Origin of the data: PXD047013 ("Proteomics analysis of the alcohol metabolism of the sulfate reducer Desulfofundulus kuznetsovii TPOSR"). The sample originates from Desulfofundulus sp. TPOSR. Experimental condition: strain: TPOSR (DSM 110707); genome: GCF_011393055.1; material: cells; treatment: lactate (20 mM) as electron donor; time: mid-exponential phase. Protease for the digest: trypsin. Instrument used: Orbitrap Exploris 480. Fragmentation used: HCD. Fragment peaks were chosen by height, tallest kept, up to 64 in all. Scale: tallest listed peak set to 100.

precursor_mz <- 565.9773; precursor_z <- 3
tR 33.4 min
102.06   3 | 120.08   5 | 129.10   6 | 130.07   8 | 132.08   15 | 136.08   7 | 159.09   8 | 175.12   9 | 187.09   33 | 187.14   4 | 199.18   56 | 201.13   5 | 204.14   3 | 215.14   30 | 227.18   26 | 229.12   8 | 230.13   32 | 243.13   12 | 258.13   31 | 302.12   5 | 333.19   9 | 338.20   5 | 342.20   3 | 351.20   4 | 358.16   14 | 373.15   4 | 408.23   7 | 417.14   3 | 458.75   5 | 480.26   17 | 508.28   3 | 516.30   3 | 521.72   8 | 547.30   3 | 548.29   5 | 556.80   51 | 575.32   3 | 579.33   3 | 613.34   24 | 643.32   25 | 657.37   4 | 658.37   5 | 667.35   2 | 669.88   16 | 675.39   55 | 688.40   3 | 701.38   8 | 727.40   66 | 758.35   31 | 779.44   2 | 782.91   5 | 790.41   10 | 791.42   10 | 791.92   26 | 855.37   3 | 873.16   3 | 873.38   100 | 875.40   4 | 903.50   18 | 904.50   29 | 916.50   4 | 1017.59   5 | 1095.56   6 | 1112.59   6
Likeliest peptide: LEDILPTYLSYGRR
ID confidence: highly likely, 90%
Also possible: none in contention
Mods: none; Elemental formula: C77H122N20O23; Bond coverage: 6 of 13; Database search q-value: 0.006; Measured neutral mass: 1694.910 Da; Stretches of unproven order: P6-R13
Assignments:
| m/z | ion |
|---|---|
| 727.40 | y12 2+ |
| 556.80 | y9 2+ |
| 215.14 | a2 |
| 791.92 | y13 2+ |
| 613.34 | y10 2+ |
| 669.88 | y11 2+ |
| 358.16 | b3 |
| 243.13 | b2 |
| 175.12 | y1 |
| 136.08 | imm Y |
| 1112.59 | y9 |
| 1095.56 | y9-NH3 |
| 782.91 | y13-H2O 2+ |
| 102.06 | imm E |
| 342.20 | DIL internal |
Probably mixed in: IIIDPGIGFGK (2+, m/z 565.34): y2 204.14, b2 227.18, y3 351.20, y4 408.23, y7 675.39, y8 790.41, y9 903.50